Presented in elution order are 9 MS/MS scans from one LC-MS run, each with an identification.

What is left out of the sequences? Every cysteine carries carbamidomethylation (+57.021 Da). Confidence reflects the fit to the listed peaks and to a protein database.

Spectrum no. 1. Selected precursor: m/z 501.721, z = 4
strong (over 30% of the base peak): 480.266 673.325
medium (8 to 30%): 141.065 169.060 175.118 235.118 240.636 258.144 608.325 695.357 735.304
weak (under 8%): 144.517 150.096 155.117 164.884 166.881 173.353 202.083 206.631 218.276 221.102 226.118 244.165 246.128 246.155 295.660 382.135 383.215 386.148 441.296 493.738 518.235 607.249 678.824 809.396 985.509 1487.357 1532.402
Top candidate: EGEDEHPQCLNSQPHAR
Confidence in the match: very likely
Calculated monoisotopic mass: 2002.8552 Da; Observed mass: 2002.855 Da
Fragment annotation: y1 (175.118), y2 (246.155), y3 (383.215), y4 (480.266), y4²⁺ (240.636), y5 (608.325), y6 (695.357), y7 (809.396), b2-H2O (169.060), int. NS (202.083), int. PQ (226.118), int. HP (235.118), int. DEH (382.135), int. PQC (386.148)

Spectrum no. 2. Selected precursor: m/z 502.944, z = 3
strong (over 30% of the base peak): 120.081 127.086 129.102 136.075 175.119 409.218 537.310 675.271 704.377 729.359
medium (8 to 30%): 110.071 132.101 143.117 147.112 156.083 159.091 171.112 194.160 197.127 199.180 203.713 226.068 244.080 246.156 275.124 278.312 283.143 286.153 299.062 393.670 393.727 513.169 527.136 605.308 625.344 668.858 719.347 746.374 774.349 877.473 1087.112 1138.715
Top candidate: VATRWDIQKYAR
Confidence in the match: near certain
Calculated monoisotopic mass: 1505.8103 Da; Observed mass: 1505.810 Da
Fragment annotation: y1 (175.119), y2 (246.156), y3 (409.218), y4 (537.310), y10²⁺ (668.858), y11²⁺ (704.377), b2 (171.112), b6 (729.359), a2 (143.117), Imm-Y (136.075), Imm-W (159.091)

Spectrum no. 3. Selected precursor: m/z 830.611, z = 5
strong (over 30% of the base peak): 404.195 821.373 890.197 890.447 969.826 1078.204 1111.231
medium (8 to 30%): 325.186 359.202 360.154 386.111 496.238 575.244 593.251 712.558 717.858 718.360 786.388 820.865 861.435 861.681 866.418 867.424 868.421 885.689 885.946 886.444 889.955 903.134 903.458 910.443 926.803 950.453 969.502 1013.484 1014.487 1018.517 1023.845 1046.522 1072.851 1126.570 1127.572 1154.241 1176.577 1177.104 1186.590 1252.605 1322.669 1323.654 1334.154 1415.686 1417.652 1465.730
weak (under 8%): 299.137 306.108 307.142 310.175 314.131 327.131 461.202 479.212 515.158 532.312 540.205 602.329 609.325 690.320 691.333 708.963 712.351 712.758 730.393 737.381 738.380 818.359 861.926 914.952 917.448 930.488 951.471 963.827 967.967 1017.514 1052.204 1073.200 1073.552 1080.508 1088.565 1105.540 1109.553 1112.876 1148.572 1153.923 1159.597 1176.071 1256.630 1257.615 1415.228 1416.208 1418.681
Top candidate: FTETNPQVYYQASLRPYGVTVYHSLRQPYATNPCK
Confidence in the match: near certain
Calculated monoisotopic mass: 4148.0214 Da; Observed mass: 4148.019 Da
Fragment annotation: y2 (307.142), y3 (404.195), y8 (950.453), y12²⁺ (717.858), y13²⁺ (786.388), y16²⁺ (967.967), y17²⁺ (1017.514), y19²⁺ (1127.572), y20²⁺ (1176.071), y23³⁺ (903.134), y24³⁺ (926.803), y25³⁺ (969.502), y26³⁺ (1023.845), y27³⁺ (1078.204), y28³⁺ (1111.231), b4 (479.212), b5 (593.251), b6 (690.320), b7 (818.359), b8 (917.448), b9 (1080.508), b29³⁺ (1153.923), b3-H2O (360.154), b4-H2O (461.202), b5-H2O (575.244), int. PQV (325.186), y12²⁺ M+1 (718.360), y20²⁺ M+1 (1176.577)

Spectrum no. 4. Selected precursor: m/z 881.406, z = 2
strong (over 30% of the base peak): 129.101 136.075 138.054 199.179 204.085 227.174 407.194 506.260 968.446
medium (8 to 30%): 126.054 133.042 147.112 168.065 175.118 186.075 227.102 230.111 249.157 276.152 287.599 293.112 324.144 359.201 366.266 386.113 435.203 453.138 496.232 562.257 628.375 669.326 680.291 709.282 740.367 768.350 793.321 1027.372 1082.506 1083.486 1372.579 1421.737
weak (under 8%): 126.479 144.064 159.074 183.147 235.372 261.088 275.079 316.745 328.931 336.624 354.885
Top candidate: LLYECNPMAYVMEK selected as M+1
Confidence in the match: very likely
Calculated monoisotopic mass: 1759.7983 Da; Observed mass: 1760.797 Da (M+1 peak)
Fragment annotation: y1 (147.112), y2 (276.152), y3 (407.194), y4 (506.260), y5 (669.326), y6 (740.367), y8 (968.446), y9 (1082.506), b2 (227.174), y1-H2O (129.101), a2 (199.179), int. ME (261.088), int. CN (275.079), int. YE (293.112), int. YEC (453.138), Imm-C(cam) (133.042), Imm-Y (136.075)

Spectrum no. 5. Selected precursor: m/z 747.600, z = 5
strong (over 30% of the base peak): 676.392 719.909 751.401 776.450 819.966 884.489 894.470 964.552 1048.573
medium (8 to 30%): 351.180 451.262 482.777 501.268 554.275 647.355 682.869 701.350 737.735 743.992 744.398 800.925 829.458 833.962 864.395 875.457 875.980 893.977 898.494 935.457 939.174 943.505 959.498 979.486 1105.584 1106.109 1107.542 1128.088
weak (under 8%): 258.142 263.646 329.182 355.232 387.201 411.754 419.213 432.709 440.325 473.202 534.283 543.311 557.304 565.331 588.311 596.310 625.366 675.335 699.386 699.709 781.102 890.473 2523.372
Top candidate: EKAGFSWIEVTFKNPLVWVHASPEHVVVTRNR selected as M+1
Confidence in the match: very likely
Calculated monoisotopic mass: 3731.9689 Da; Observed mass: 3732.964 Da (M+1 peak)
Fragment annotation: y11²⁺ (647.355), y12²⁺ (682.869), y13²⁺ (751.401), y13³⁺ (501.268), y14²⁺ (800.925), y14³⁺ (534.283), y15²⁺ (893.977), y15³⁺ (596.310), y16²⁺ (943.505), y18²⁺ (1048.573), y18³⁺ (699.386), y19²⁺ (1105.584), b2 (258.142), b3 (329.182), b23³⁺ (875.457), precursor-NH3⁵⁺ (743.992), int. SWI (387.201), y15²⁺ M+1 (894.470)

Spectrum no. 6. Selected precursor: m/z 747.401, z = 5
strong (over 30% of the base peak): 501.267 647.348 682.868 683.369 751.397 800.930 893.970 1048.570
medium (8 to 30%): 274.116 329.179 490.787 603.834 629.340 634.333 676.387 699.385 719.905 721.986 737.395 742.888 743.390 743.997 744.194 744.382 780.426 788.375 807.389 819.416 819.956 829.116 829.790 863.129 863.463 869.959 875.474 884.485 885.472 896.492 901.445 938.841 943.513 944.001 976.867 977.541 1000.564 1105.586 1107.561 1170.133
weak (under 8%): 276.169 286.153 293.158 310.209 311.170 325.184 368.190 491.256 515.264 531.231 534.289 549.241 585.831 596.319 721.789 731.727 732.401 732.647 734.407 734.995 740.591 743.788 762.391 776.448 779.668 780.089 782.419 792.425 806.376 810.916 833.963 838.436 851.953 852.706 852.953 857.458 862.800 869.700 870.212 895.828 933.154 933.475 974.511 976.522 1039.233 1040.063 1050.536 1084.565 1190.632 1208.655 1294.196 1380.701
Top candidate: EKAGFSWIEVTFKNPLVWVHASPEHVVVTRNR
Confidence in the match: near certain
Calculated monoisotopic mass: 3731.9689 Da; Observed mass: 3731.969 Da
Fragment annotation: y8²⁺ (490.787), y10²⁺ (603.834), y11²⁺ (647.348), y12²⁺ (682.868), y13²⁺ (751.397), y13³⁺ (501.267), y14²⁺ (800.930), y14³⁺ (534.289), y15²⁺ (893.970), y15³⁺ (596.319), y16²⁺ (943.513), y16³⁺ (629.340), y18²⁺ (1048.570), y18³⁺ (699.385), y19²⁺ (1105.586), y19³⁺ (737.395), y20³⁺ (780.089), y21³⁺ (829.116), y22³⁺ (862.800), y23³⁺ (895.828), y24³⁺ (938.841), y25³⁺ (976.522), b3 (329.179), b7 (806.376), b13²⁺ (762.391), b14²⁺ (819.416), y13-NH3²⁺ (742.888), y14-NH3²⁺ (792.425), y18-NH3²⁺ (1040.063), b3-H2O (311.170), b4-H2O (368.190), b5-H2O (515.264), b7-H2O (788.375), b8-H2O (901.445), precursor-H2O⁵⁺ (743.788), precursor-NH3⁵⁺ (743.997), int. SW (274.116), int. FK (276.169), int. VW (286.153), int. PLV (310.209), int. NPL (325.184), int. TFKN (491.256), y12²⁺ M+1 (683.369), y13-NH3²⁺ M+1 (743.390), precursor-NH3⁵⁺ M+1 (744.194), y22³⁺ M+1 (863.129), y22³⁺ M+2 (863.463)

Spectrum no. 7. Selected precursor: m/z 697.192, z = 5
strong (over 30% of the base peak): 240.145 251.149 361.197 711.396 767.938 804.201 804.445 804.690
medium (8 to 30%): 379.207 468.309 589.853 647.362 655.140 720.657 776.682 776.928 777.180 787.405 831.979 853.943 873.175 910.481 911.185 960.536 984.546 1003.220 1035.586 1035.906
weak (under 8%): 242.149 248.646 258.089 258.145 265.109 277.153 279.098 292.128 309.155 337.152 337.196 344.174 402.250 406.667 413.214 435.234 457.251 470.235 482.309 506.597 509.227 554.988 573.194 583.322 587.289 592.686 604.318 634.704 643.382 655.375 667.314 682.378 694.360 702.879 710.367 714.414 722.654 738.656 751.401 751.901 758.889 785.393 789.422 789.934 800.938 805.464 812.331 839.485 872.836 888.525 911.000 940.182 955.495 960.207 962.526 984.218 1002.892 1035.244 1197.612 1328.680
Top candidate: HIQPGAFDTLDRLLELKLQDNELRALPPLR
Confidence in the match: near certain
Calculated monoisotopic mass: 3480.9205 Da; Observed mass: 3480.924 Da
Fragment annotation: y4 (482.309), y8²⁺ (468.309), y10²⁺ (589.853), y11²⁺ (647.362), y12²⁺ (711.396), y13²⁺ (767.938), y14²⁺ (831.979), y14³⁺ (554.988), y15²⁺ (888.525), y15³⁺ (592.686), y22³⁺ (872.836), y23³⁺ (911.185), y24³⁺ (960.207), y26³⁺ (1002.892), y27³⁺ (1035.244), b2 (251.149), b3 (379.207), b6 (604.318), b14²⁺ (789.422), b15²⁺ (853.943), b16²⁺ (910.481), y12-NH3²⁺ (702.879), b3-H2O (361.197), b6-NH3 (587.289), y24³⁺ M+1 (960.536)

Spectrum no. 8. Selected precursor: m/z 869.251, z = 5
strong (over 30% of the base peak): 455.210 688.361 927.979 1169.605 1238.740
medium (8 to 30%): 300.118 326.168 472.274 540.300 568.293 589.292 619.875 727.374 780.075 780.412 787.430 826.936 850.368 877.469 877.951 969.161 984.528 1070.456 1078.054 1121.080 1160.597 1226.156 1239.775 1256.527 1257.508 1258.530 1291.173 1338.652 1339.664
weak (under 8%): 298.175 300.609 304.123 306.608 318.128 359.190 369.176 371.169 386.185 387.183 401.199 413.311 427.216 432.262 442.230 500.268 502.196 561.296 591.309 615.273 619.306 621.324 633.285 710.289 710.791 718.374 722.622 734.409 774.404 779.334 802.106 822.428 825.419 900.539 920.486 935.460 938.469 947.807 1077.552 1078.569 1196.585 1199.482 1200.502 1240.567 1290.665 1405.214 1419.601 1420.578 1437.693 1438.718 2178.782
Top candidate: EGTYSLPKSEFVVPDLELPSWLTTGNYRIESVLSSSGKR
Confidence in the match: very likely
Calculated monoisotopic mass: 4341.2169 Da; Observed mass: 4341.219 Da
Fragment annotation: y6 (621.324), y7 (734.409), y15²⁺ (826.936), y16²⁺ (877.469), y17²⁺ (927.979), y18²⁺ (984.528), y19²⁺ (1077.552), y20²⁺ (1121.080), y21²⁺ (1169.605), y21³⁺ (780.075), y22²⁺ (1226.156), y23²⁺ (1290.665), y26³⁺ (969.161), b12 (1338.652), b15²⁺ (825.419), y21-H2O²⁺ (1160.597), b6-H2O (633.285), int. SLP (298.175), int. PDL (326.168), int. PSW (371.169), int. ELPS (427.216), int. PKSE (442.230), int. PDLE (455.210), int. PDLEL (568.293), int. PKSEF (589.292), int. PKSEFV (688.361), y21³⁺ M+1 (780.412), y19²⁺ M+1 (1078.054), y23²⁺ M+1 (1291.173), b12 M+1 (1339.664)

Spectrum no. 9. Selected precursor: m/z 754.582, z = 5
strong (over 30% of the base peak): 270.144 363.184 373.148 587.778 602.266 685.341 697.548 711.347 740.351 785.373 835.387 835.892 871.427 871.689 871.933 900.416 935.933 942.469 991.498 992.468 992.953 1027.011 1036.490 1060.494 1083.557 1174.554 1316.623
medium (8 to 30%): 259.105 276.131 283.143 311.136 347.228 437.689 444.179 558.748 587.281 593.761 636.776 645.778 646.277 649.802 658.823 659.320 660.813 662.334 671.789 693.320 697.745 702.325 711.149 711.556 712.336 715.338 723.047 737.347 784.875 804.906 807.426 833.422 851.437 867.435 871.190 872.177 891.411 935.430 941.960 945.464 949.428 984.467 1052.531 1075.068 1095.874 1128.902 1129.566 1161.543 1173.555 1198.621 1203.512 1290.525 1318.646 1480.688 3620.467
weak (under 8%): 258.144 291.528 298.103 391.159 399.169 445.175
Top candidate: ISSPTETERCIESLIAVFQKYAGKDGYNYTLSK
Confidence in the match: very likely
Calculated monoisotopic mass: 3767.8716 Da; Observed mass: 3767.874 Da
Fragment annotation: y3 (347.228), y8 (945.464), y9 (1060.494), y12 (1316.623), y12²⁺ (658.823), y13²⁺ (740.351), y16²⁺ (941.960), y17²⁺ (991.498), y18²⁺ (1027.011), y19²⁺ (1083.557), y29³⁺ (1128.902), b10 (1161.543), b12²⁺ (702.325), y7-NH3 (871.427), y19-NH3²⁺ (1075.068), b3-H2O (270.144), b9-NH3 (984.467), b12-H2O²⁺ (693.320), y16²⁺ M+1 (942.469)

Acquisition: Sample source (organism): Homo sapiens. Recorded for this sample: material: urine; method: MStern blot, Q Exactive, 75 min gradient, DDA. Digestion was done with trypsin. Fragmentation used: HCD.